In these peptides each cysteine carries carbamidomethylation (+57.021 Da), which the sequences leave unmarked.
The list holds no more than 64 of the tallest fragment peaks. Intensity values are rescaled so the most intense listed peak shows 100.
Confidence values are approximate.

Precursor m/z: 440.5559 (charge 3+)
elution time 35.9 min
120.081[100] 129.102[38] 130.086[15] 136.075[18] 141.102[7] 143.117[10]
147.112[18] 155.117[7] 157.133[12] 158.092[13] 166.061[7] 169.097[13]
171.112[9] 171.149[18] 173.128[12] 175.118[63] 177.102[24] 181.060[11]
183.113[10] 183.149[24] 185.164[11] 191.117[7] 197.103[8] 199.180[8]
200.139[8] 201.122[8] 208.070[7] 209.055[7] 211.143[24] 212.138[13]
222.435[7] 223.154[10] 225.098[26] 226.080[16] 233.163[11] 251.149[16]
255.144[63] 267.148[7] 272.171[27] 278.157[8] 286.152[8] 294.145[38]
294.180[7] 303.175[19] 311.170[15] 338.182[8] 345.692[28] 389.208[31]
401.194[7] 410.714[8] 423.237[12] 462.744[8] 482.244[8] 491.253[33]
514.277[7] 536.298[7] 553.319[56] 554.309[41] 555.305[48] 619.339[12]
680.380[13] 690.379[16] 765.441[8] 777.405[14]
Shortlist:
1. [-17.0265]-QNIGFSHLHQR [99%]
PTMs: cyclisation to pyroglutamate on the N-terminus | Formula: C58H86N20O16 | Precursor error: -5.4 ppm | Matched intensity: 39% | Backbone bonds with an ion: 8 of 10 | Source protein: Fanconi anemia group D2 protein homolog (Fancd2, Q80V62) | Residues the ladder does not order: Q1-N2, L8-H9
Matched peaks:
ion	m/z
imm(F)	120.081
y1-NH3	158.092
y1	175.118
b2-H2O	208.070
b2-NH3	209.055
b2	226.080
y2-NH3	286.152
y2	303.175
a3	311.170
int. SHL	338.182
y5 2+	345.692
y6 2+	389.208
y7 2+	462.744
y8-H2O 2+	482.244
y8 2+	491.253
y4-NH3	536.298
y4	553.319
y5	690.379
y6	777.405

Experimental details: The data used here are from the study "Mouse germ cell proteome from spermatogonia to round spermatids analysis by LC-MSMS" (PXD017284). The biological source of the sample is Mus musculus. Sample details: material: male germ cells; fraction: fraction 5. Digestion protease: trypsin. The peptide ions were fragmented by HCD; the mass spectrometer was Q Exactive HF.